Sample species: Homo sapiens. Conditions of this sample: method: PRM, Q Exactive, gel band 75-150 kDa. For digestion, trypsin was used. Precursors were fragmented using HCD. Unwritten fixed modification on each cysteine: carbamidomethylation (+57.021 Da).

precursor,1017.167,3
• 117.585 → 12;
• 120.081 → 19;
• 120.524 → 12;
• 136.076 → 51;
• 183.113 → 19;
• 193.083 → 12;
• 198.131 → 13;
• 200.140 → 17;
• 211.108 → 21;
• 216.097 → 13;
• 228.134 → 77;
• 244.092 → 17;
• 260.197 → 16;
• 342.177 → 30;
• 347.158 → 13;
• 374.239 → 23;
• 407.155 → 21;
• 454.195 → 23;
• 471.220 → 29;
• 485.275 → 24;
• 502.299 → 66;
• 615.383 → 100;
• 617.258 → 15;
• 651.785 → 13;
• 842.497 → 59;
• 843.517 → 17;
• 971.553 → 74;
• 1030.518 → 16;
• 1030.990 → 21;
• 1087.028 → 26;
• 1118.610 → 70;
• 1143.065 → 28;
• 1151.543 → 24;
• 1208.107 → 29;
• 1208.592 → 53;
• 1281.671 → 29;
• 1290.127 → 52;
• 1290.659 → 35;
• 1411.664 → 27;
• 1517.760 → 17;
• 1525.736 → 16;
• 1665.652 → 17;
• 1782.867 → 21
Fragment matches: y5 (615.383), b2 (228.134), y8 (971.553), y9 (1118.610), y4 (502.299), y7 (842.497), imm(Y) (136.076), b3 (342.177), y19++ (1208.107), y10 (1281.671), b4 (471.220), y18-NH3++ (1143.065), y17++ (1087.028), y18++ (1151.543), y4-NH3 (485.275), b4-NH3 (454.195), y3 (374.239), internal NEY (407.155), b2-NH3 (211.108), y14 (1782.867), imm(F) (120.081), internal NE (244.092), a2 (200.140), y12 (1525.736), y16++ (1030.518), y2 (260.197), b5-NH3 (617.258), internal NE-CO (216.097)
First choice: LNNEYLELNYKEDEYFENIIQNLK at M+1, probability 0.70; or LNNEYLELN[+0.9840]YKEDEYFENIIQNLK, probability 0.20
A deamidated peptide is hard to tell from a heavier isotope of the unmodified one.
Protein: Neprilysin (MME, P08473)
Position in protein: 493-516
Protein's organism: Homo sapiens
Neutral mass: 3048.479 Da (M+1 peak)